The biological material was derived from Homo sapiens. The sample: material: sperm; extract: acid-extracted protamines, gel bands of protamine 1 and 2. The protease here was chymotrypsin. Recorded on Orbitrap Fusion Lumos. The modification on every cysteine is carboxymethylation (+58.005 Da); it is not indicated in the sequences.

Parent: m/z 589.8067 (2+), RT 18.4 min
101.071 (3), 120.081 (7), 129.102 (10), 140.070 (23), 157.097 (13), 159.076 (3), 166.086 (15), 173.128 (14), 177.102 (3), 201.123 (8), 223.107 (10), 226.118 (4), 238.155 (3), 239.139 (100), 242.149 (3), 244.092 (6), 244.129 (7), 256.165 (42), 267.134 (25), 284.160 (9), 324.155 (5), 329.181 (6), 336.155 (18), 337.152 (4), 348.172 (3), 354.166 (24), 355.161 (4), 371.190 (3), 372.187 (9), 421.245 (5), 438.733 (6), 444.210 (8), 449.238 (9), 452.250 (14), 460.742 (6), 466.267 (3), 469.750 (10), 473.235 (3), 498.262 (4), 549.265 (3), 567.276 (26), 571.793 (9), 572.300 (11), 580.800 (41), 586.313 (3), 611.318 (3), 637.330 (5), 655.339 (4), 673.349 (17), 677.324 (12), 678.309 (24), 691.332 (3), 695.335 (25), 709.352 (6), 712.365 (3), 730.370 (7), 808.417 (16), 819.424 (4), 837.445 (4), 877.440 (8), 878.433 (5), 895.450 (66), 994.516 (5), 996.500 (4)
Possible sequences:
1. PSVAPSSTGKTF	more likely than not, 65%
Measured neutral mass: 1177.599 Da
Ion assignments: 120.081 (immonium F) | 157.097 (a2) | 166.086 (y1) | 256.165 (a3) | 267.134 (y2) | 284.160 (b3) | 452.250 (b5) | 498.262 (b11-H2O 2+) | 580.800 (p-H2O 2+) | 709.352 (b8-H2O) | 877.440 (y9-H2O) | 895.450 (y9) | 994.516 (y10) | 996.500 (b11-NH3)